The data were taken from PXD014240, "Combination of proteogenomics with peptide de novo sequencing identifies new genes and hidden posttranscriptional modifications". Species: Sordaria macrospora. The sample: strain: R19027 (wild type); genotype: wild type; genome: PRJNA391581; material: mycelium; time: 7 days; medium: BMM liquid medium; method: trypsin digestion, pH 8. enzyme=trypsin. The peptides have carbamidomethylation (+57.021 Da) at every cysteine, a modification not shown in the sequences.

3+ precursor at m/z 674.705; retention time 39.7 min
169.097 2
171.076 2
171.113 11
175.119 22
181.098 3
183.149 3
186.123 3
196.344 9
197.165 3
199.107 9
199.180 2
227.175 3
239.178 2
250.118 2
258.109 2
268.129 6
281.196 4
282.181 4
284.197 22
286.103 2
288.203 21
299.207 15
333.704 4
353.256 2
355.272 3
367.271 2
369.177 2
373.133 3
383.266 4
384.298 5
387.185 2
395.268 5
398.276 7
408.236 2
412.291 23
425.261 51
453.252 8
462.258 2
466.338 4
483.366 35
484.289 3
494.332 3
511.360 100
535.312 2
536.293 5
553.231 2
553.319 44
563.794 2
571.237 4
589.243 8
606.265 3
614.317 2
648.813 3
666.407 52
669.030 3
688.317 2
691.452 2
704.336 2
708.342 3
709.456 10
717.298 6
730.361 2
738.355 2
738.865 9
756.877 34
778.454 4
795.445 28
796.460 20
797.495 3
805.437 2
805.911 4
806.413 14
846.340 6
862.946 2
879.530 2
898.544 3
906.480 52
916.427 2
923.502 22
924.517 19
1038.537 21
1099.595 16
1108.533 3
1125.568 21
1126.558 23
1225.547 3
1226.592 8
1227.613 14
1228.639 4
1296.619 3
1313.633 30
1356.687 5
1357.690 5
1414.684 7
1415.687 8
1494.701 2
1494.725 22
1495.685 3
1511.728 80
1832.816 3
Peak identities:
169.097: b2-NH3
171.113: int GL
175.119: y1
181.098: int PT-H2O
186.123: b2
199.107: int PT
199.180: int LL-CO
227.175: int LL
258.109: int QE
281.196: b3-H2O
282.181: b3-NH3
284.197: int GLL
288.203: y2
299.207: b3
333.704: y5^2+
373.133: int DQE
383.266: int GLLV
384.298: a4
387.185: int PTST
395.268: b4-NH3
408.236: y3-NH3
412.291: b4
425.261: y3
453.252: y7-H2O^2+
462.258: y7^2+
483.366: a5
494.332: b5-NH3
511.360: b5
535.312: y4-H2O
536.293: y4-NH3
553.319: y4
589.243: int PTSTSD
648.813: y11-NH3^2+
666.407: y5
669.030: precursor-NH3^3+
691.452: b7-H2O
709.456: b7
795.445: y6
805.911: y14^2+
879.530: b9-H2O
906.480: y7-NH3
923.502: y7
1038.537: y8
1099.595: b11
1108.533: y9-NH3
1125.568: y9
1226.592: y10
1296.619: y11-NH3
1313.633: y11
1356.687: b13
1357.690: b13 isotope
1414.684: y12
1415.687: y12 isotope
1494.725: y13-NH3
1511.728: y13
Best candidate: KGLLVPTSTSDQELQHLR (near certain, 99%)
Molecular formula: C87H148N26O29; Intensity explained: 77%; Cleavages seen: 16 of 17; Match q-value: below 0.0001; From protein: Eukaryotic translation initiation factor 6 (spd3, A0A8S8ZJT0); Residues the ladder does not order: K1-G2